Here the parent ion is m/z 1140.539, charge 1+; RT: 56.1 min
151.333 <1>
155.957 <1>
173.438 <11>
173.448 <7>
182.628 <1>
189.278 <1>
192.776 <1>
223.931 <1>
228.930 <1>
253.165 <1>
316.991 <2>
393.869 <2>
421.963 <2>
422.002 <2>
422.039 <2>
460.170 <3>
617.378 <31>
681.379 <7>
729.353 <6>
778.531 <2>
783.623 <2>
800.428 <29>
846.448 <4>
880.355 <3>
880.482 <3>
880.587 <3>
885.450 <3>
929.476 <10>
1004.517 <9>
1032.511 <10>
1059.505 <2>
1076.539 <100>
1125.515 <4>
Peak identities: y5 at 681.379; b4 at 460.170; b6 +IR at 729.353; y5-64 at 617.378; y7-64 at 846.448; precursor-64 at 1076.539
Proposed peptide: TENDIRVM[+15.9949]F 0.90
Modified residues: oxidation on M8 | Calculated mass: 1139.5281 Da | Bonds covered: 2 of 8 | Observed mass: 1139.532 Da

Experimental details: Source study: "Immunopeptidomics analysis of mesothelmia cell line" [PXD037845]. Sample source (organism): Homo sapiens. Was there a digestion step? No, the peptides were measured without protease treatment. Acquired on Orbitrap Fusion.